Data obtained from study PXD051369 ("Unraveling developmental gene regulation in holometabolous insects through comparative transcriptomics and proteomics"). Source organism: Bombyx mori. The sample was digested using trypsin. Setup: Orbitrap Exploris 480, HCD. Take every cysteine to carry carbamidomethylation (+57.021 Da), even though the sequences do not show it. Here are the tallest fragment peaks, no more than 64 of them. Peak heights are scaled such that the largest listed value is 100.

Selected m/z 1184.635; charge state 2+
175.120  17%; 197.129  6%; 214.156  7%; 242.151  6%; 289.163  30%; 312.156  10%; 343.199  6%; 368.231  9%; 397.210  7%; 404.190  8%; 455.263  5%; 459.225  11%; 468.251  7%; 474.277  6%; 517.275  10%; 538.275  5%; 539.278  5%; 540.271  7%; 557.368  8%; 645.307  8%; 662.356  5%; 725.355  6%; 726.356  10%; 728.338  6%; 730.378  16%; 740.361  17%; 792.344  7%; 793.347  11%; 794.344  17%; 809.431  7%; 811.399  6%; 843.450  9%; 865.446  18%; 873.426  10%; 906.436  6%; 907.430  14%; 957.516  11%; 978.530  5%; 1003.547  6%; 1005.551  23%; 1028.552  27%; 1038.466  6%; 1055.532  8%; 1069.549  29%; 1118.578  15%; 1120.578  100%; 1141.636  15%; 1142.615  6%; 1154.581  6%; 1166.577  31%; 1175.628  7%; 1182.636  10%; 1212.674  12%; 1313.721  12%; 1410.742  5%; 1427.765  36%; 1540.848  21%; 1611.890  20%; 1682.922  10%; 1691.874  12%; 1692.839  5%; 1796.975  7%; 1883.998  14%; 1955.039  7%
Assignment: QLTAASNAAINTAIANINVIDNR
Match confidence: 0.99
Competing matches: nothing close
Modifications: none
Share of listed intensity explained: 40%
Cleavages seen: 18 of 22
Residues the ladder does not order: Q1-L2, N16-V19
Ions assigned: 175.120 is y1, 214.156 is a2, 242.151 is b2, 289.163 is y2, 343.199 is b3, 397.210 is b4-NH3, 404.190 is y3, 468.251 is b5-NH3, 517.275 is y4, 740.361 is b8-NH3, 811.399 is b9-NH3, 957.516 is y8, 1028.552 is y9, 1141.636 is y10, 1175.628 is precursor-H2O++, 1212.674 is y11, 1313.721 is y12, 1410.742 is y13-NH3, 1427.765 is y13, 1540.848 is y14, 1611.890 is y15, 1682.922 is y16, 1796.975 is y17, 1883.998 is y18, 1955.039 is y19